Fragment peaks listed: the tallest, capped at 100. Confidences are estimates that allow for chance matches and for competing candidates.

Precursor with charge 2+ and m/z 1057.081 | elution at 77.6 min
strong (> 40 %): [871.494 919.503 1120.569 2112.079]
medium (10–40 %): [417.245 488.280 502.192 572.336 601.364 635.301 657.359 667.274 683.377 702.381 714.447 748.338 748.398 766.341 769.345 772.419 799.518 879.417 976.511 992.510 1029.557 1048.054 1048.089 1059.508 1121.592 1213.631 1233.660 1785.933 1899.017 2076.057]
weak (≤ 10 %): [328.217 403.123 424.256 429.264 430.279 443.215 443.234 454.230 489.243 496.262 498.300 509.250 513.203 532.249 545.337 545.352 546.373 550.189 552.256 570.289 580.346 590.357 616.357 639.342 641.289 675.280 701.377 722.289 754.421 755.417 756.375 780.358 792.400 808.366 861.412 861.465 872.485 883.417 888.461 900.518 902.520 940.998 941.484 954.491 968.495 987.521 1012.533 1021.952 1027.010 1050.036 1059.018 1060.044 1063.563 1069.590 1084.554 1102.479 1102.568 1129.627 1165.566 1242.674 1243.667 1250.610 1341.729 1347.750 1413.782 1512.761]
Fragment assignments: y3 417.245; y4 488.280; y5 601.364; y6 714.447; y8 900.518; y9 1029.557; y11 1242.674; y12 1341.729; y17 1785.933; y18 1899.017; b3 328.217; b4 429.264; b7 701.377; b8 772.419; b9 871.494; b12 1213.631; b15 1512.761; y9-NH3 1012.533; y18-H2O++ 940.998; y18-NH3++ 941.484; b5-H2O 498.300; b7-H2O 683.377; b8-H2O 754.421; b10-NH3 968.495; parent-H2O++ 1048.089; y11 isotope 1243.667
Potential peptides:
1) TILTSGQAVNVEEGILALER | 0.99
Elemental formula: C91H157N25O32
Theoretical neutral mass: 2112.1426 Da
Explained intensity: 28%
Bond coverage: 12 of 19
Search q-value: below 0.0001
Protein match: PF03932 family protein CutC (cutC, A0A1M7DJU1)
Location: 146-165
Taxon: Flavobacterium johnsoniae
Stretches of unproven order: T1-I2, S5-Q7, N10-V11, E13-G14, L18-R20

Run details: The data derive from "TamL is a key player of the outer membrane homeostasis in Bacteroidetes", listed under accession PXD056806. The sample was taken from Flavobacterium johnsoniae. Sample conditions: medium: CYE medium. The peptides come from proteins digested with trypsin. MS/MS acquired on timsTOF Pro.